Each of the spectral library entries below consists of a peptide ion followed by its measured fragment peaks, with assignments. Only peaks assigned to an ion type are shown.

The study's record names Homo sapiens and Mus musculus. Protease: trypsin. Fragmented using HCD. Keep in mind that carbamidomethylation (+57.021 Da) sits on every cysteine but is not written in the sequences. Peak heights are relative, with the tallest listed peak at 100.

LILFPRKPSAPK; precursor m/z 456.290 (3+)
120.081: 35 imm F
129.102: 27 y_1-H2O
130.086: 11 y_1-NH3
147.113: 23 y_1
185.093: 3 int. PS
199.180: 100 a_2
226.154: 11 y_2-H2O
227.175: 29 b_2
233.165: 17 int. LF-CO
244.165: 31 y_2
261.159: 4 int. LF
315.203: 3 y_3
432.263: 4 y_8-NH3++
440.771: 25 y_8++
499.291: 2 y_5
514.306: 23 y_9++
561.843: 5 y_10-H2O++
570.848: 72 y_10++
637.377: 5 int. PRKPSA
863.508: 3 y_8-NH3
880.539: 23 y_8
1027.597: 4 y_9
Probability correct: 98%

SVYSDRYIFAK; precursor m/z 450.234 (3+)
120.081: 16 imm F
129.102: 20 y_1-H2O
130.086: 15 y_1-NH3
136.076: 28 imm Y
147.113: 22 y_1
159.113: 100 a_2
187.107: 12 b_2
200.139: 2 y_2-H2O
201.122: 1 y_2-NH3
218.150: 12 y_2
223.107: 2 int. YS-CO
251.101: 1 int. YS
365.218: 5 y_3
399.239: 2 y_6++
456.752: 1 y_7++
500.266: 11 y_8++
522.230: 2 int. YSDR
572.797: 3 y_9-H2O++
573.285: 2 y_9-NH3++
581.798: 47 y_9++
631.329: 2 y_10++
912.486: 2 y_7
982.504: 2 y_8-NH3
999.526: 5 y_8
Probability correct: 99%

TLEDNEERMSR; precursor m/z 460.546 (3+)
112.087: 1 imm R-NH3
158.093: 2 y_1-NH3
175.118: 9 y_1
187.144: 76 a_2
215.138: 13 b_2
245.124: 1 y_2-NH3
262.152: 4 y_2
275.151: 4 y_4++
339.671: 8 y_5++
393.194: 3 y_3
518.727: 23 y_8++
532.268: 2 y_4-NH3
574.243: 18 y_9-H2O++
583.248: 100 y_9++
639.790: 20 y_10++
661.301: 3 y_5-NH3
904.403: 2 y_7-NH3
1019.418: 1 y_8-NH3
Probability correct: 99%

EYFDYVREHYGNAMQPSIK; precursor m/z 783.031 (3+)
120.081: 34 imm F
136.076: 33 imm Y
147.113: 24 y_1
265.118: 100 a_2
293.114: 29 b_2
444.283: 47 y_4
703.376: 19 y_6
765.876: 18 y_13++
774.427: 27 y_7
777.030: 50 prec-H2O+++
813.848: 23 b_13-H2O++
822.861: 22 b_13++
896.946: 31 y_15++
945.473: 44 y_9
954.451: 50 y_16++
1027.993: 58 y_17++
1028.497: 84 y_17++ isotope
1108.546: 26 y_10
Probability correct: 99%